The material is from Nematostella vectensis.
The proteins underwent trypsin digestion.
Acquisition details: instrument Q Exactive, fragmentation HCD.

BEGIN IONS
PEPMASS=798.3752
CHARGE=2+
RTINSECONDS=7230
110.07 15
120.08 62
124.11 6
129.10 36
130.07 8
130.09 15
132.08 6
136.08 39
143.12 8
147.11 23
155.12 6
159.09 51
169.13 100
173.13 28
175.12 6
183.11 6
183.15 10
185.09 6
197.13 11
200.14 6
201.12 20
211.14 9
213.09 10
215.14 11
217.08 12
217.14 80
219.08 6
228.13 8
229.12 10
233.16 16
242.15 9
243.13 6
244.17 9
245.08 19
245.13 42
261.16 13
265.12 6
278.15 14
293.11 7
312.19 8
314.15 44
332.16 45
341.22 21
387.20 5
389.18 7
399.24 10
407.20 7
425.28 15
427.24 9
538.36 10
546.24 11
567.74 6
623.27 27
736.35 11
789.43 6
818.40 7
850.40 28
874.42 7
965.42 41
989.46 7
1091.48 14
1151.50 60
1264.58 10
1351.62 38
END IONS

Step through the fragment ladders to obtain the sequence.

A neutral mass of 1594.736 Da follows from the precursor at m/z 798.3752 with charge 2+.

The y series goes from the C-terminus, and its starting value is water plus a proton (19.018):
y1 147.11: +128.09 = K
y2 278.15: +131.04 = M
y3 407.20: +129.05 = E
y5 623.27: +216.07 = a gap (could be D + T, or E + S, in either order)
y6 736.35: +113.08 = L/I
y7 850.40: +114.05 = N
y8 965.42: +115.02 = D
y9 1151.50: +186.08 = W
y10 1264.58: +113.08 = L/I
y11 1351.62: +87.04 = S
From: last y ion; to: whole peptide (MH+); difference: 244.12 = a gap (could be F + P, or L/I + M, in either order)

b ions: N-terminus first, starting mass one proton (1.007):
b2 245.13: +244.12 = a gap (could be F + P, or L/I + M, in either order)
b3 332.16: +87.03 = S

From these steps alone: (244.12 Da)SLWDNL(216.07 Da)EMK. Read L as L or I.

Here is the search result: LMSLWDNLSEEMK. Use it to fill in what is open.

The gap of 244.12 is LM, calculated 244.125.
The gap of 216.07 is SE, calculated 216.075.
Peptide mass: 1594.737 Da (calculated).

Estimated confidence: confident
Fragment matches:
  147.11 y1 +K
  278.15 y2 +M
  407.20 y3 +E
  623.27 y5 +SE
  736.35 y6 +L
  850.40 y7 +N
  965.42 y8 +D
  1151.50 y9 +W
  1264.58 y10 +L
  1351.62 y11 +S
  245.13 b2 +LM
  332.16 b3 +S
  129.10 y1-H2O
  130.09 y1-NH3
  389.18 y3-H2O
  567.74 y9-NH3 2+
  314.15 b3-H2O
  427.24 b4-H2O
  217.14 a2
  173.13 internal-SL-CO
  183.11 internal-SL-H2O
  200.14 internal-NL-CO
  201.12 internal-SL
  217.08 internal-SE
  219.08 internal-MS
  228.13 internal-NL
  387.20 internal-SLW
  159.09 imm W